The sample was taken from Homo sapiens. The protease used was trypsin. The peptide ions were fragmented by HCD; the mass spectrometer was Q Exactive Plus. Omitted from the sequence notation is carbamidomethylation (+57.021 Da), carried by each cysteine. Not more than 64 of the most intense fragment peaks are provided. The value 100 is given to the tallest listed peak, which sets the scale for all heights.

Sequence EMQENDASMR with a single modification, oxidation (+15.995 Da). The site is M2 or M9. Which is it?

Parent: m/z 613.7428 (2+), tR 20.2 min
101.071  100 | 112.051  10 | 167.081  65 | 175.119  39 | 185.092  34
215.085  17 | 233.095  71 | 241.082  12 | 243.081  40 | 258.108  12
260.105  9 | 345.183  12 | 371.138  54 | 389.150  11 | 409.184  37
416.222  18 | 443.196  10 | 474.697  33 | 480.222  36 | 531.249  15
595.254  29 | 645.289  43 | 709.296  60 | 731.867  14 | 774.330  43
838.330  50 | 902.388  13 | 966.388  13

The site is M9, and the peptide is written EMQENDASM[Oxidation]R. The observation of y3 at 409.184, y6 at 709.296 and y7 at 838.330 is consistent with M9 and inconsistent with M2.

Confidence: 0.99
Ions assigned:
- 175.119: y1 +R
- 409.184: y3 +SM[Oxidation]
- 480.222: y4 +A
- 595.254: y5 +D
- 709.296: y6 +N
- 838.330: y7 +E
- 966.388: y8 +Q
- 389.150: b3 +EMQ
- 416.222: y4-64
- 531.249: y5-64
- 474.697: y8-18^2
- 243.081: b2-18
- 371.138: b3-18
- 233.095: a2
- 258.108: internal-QE
- 260.105: internal-MQ
- 101.071: imm Q